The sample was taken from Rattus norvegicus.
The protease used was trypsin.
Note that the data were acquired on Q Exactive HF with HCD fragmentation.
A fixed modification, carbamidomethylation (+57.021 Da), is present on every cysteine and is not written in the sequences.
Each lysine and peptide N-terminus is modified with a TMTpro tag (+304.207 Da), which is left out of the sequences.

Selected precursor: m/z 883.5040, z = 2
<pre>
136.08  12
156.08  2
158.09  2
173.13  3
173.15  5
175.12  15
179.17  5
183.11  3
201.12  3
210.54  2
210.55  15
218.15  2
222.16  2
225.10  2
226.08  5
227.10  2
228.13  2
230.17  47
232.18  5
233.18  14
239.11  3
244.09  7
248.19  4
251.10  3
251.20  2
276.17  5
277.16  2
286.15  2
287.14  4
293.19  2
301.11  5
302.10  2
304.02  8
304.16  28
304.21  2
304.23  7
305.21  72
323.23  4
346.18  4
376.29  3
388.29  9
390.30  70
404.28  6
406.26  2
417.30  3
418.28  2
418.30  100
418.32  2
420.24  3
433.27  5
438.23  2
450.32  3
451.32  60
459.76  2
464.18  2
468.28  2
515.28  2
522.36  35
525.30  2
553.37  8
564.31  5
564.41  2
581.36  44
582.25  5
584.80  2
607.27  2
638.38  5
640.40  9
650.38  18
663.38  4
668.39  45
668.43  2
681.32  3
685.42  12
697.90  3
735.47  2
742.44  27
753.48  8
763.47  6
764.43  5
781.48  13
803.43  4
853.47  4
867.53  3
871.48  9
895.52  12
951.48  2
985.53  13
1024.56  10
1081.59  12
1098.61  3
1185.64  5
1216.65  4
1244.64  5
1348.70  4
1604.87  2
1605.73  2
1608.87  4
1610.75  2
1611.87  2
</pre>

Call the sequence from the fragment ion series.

The precursor is at m/z 883.5040, its charge is 2+, and its neutral mass is 1764.993 Da.

y ladder from the C-terminus, baseline water + proton = 19.018:
y1 451.32: +432.30 = K(+304.21)
y2 522.36: +71.04 = A
y3 685.42: +163.06 = Y
y4 742.44: +57.02 = G
y5 871.48: +129.04 = E
y6 985.53: +114.05 = N
y7 1098.61: +113.08 = L/I
y8 1185.64: +87.03 = S
y9 1348.70: +163.06 = Y
Last y ion to MH+: 417.30 = L/I with the terminal +304.21

b series (read from the N-terminus; start 1.007, a proton):
b1 418.30: +417.29 = L/I with the terminal +304.21
b2 581.36: +163.06 = Y
b3 668.39: +87.03 = S
b4 781.48: +113.09 = L/I
b5 895.52: +114.04 = N
b6 1024.56: +129.04 = E
b7 1081.59: +57.03 = G
b8 1244.64: +163.05 = Y
What is left from the last b ion to MH+ less water: 503.35 = perhaps A + K(+304.21) (order unknown)

The peptide that matches is IYSINEGYAK, with a calculated mass of 1764.991 Da. Note that the steps do not separate L from I.

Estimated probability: 0.99
Annotated peaks: 418.30 (b1), 305.21 (intact tag), 390.30 (a1), 451.32 (y1), 668.39 (b3), 581.36 (b2), 522.36 (y2), 742.44 (y4), 650.38 (b3-H2O), 781.48 (b4), 985.53 (y6), 895.52 (b5), 685.42 (y3), 1081.59 (b7), 136.08 (Y immonium), 1024.56 (b6), 640.40 (a3), 871.48 (y5), 553.37 (a2), 753.48 (a4), 244.09 (internal NE), 763.47 (b4-H2O), 1185.64 (y8), 301.11 (internal NEG), 1244.64 (b8), 226.08 (internal NE-H2O), 1348.70 (y9), 1216.65 (a8), 853.47 (y5-H2O), 1098.61 (y7), 867.53 (a5), 201.12 (internal SI), 251.10 (internal YS), 173.13 (internal SI-CO), 183.11 (internal SI-H2O), 228.13 (internal IN), 464.18 (internal NEGY)